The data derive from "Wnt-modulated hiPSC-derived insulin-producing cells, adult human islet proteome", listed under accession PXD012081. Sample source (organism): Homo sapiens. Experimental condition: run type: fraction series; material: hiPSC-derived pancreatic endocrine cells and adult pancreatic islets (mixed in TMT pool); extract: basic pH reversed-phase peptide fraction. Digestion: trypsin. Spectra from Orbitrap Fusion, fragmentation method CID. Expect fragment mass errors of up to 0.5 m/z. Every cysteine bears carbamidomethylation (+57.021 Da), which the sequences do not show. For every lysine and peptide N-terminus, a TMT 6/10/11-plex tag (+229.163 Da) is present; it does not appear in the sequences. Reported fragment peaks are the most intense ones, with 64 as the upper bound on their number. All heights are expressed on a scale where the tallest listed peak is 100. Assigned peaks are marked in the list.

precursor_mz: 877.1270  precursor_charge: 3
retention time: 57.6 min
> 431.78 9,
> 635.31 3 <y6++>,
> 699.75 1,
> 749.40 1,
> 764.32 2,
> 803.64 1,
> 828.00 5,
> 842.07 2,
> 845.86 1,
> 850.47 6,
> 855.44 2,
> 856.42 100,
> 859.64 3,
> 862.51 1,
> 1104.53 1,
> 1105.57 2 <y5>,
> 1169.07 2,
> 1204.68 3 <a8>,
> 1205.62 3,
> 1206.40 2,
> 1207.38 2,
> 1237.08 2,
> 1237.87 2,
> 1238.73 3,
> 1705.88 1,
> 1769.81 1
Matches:
  QM[+15.9949]EVQLEEEYEDKQK	0.90
Modifications: oxidation on M2
Chemical formula: C105[13C]12H188N23[15N]3O39S
Monoisotopic mass: 2628.3561 Da
Mass error: +1.2 ppm
Share of listed intensity explained: 5%
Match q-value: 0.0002
Species: Homo sapiens
Precursor neutral mass: 2628.359 Da
Residues the ladder does not order: Q1-E9, E11-K15